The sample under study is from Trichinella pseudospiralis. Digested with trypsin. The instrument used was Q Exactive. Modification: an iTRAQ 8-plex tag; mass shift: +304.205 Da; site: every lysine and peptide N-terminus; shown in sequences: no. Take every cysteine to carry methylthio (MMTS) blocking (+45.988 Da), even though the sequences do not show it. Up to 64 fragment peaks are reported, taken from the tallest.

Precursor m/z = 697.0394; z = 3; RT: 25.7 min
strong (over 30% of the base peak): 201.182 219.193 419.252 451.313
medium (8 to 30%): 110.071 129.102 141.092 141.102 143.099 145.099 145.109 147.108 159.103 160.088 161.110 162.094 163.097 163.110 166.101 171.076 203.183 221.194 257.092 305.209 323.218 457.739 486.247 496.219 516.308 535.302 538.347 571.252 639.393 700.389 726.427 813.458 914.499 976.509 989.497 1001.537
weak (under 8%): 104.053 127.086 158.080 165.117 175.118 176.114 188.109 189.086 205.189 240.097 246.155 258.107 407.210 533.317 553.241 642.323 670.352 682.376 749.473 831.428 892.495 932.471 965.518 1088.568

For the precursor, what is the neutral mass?
2088.096 Da, which is the difference m/z − 1.00728 multiplied by 3.

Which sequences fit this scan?
NPPSMTGVSTSSTSK, 0.99

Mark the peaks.
mz,ion
451.313,y1
538.347,y2
639.393,y3
726.427,y4
813.458,y5
914.499,y6
1001.537,y7
419.252,b1
516.308,b2
700.389,b4
831.428,b5
932.471,b6
989.497,b7
1088.568,b8
682.376,b4-H2O
571.252,internal-PPSMTG
104.053,imm(M)
305.209,whole tag

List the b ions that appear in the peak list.
b1, b2, b4, b5, b6, b7 and b8.